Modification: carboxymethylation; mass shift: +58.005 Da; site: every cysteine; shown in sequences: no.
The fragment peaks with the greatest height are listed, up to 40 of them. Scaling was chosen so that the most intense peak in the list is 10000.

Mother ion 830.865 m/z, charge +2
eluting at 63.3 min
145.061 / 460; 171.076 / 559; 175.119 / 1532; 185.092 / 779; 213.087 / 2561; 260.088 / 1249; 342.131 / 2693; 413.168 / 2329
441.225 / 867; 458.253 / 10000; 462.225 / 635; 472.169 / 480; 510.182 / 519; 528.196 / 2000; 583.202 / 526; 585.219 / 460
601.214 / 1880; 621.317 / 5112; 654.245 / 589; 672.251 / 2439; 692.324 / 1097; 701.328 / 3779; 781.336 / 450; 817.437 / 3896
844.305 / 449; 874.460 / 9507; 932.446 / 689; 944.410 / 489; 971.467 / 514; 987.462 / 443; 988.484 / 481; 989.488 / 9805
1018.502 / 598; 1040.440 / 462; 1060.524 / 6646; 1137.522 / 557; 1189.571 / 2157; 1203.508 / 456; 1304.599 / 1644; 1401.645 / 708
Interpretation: SGDPDEAN(deam)GPVYPWR (high)
PTMs: deamidation on N8 | Molecular formula: C73H101N19O26 | Monoisotopic mass: 1659.7165 Da | Share of listed intensity explained: 92% | Backbone bonds with an ion: 11 of 14 | Residues whose order the peaks leave open: S1-G2, P10-V11, P13-W14
Labelled peaks:
145.061 b2
175.119 y1
185.092 DP-CO internal
213.087 DP internal
260.088 b3
342.131 PDE internal
413.168 PDEA internal
441.225 y3-NH3
458.253 y3
472.169 b5
528.196 PDEAN(deam) internal
583.202 b6-H2O
585.219 PDEAN(deam)G internal
601.214 b6
621.317 y4
654.245 b7-H2O
672.251 b7
692.324 y12-H2O²⁺
701.328 y12²⁺
817.437 y6
844.305 b9
874.460 y7
989.488 y8
1060.524 y9
1189.571 y10
1304.599 y11
1401.645 y12

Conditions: The biological source of the sample is Sus scrofa. Proteolysis was carried out with trypsin. Measurements were performed with Orbitrap Fusion as the instrument.